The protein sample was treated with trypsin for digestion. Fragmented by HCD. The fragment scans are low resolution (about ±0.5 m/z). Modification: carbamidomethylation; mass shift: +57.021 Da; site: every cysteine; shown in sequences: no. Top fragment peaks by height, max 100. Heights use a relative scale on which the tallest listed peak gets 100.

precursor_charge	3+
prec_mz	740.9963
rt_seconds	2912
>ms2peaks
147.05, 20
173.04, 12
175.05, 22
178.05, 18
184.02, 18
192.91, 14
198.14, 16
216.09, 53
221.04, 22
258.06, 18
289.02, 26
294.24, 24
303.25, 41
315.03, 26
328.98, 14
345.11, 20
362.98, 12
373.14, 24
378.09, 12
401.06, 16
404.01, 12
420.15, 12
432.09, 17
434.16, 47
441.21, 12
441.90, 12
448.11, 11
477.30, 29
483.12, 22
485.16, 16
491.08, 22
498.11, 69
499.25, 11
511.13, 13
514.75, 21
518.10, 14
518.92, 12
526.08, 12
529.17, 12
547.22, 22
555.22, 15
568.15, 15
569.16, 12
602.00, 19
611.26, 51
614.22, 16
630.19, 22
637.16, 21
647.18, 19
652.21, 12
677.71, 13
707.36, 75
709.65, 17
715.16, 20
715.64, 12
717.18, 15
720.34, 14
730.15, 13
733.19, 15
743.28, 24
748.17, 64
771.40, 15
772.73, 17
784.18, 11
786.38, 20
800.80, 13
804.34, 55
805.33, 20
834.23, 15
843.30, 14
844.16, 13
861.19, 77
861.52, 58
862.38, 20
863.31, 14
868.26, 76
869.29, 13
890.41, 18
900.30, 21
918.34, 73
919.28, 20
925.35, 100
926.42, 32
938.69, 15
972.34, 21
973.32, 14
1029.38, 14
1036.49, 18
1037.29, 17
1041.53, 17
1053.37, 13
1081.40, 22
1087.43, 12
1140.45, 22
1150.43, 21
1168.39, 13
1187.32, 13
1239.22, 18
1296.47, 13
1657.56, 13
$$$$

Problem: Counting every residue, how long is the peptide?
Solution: Length: 19 residues.

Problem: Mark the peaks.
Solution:
m/z 147.05: y1
m/z 258.06: b2
m/z 294.24: y2
m/z 345.11: a3
m/z 373.14: b3
m/z 441.21: y3
m/z 498.11: y4
m/z 499.25: y4 isotope
m/z 611.26: y5
m/z 652.21: y11++
m/z 677.71: b12++
m/z 730.15: b6-H2O
m/z 748.17: b6
m/z 771.40: y6
m/z 843.30: b7-H2O
m/z 861.19: b7
m/z 868.26: y7
m/z 869.29: y7 isotope
m/z 900.30: b8-H2O
m/z 918.34: b8
m/z 919.28: b8 isotope
m/z 925.35: y8
m/z 926.42: y8 isotope
m/z 1053.37: y9
m/z 1081.40: b9
m/z 1140.45: y10
m/z 1168.39: b10
m/z 1296.47: b11

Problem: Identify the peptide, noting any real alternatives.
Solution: KEDSCQLGYSQGPCLGM(ox)FK
Est. probability: 0.99

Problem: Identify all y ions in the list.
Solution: y1, y2, y3, y4, y5, y6, y7, y8, y9, y10 and y11.

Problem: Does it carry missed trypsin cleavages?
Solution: It contains 1, located after K1.

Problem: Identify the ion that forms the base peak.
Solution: At m/z 925.35 the ion is y8, which denotes the last 8 residues (GPCLGMFK), charge 1+.

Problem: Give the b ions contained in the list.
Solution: b2, b3, b6, b7, b8, b9, b10, b11 and b12.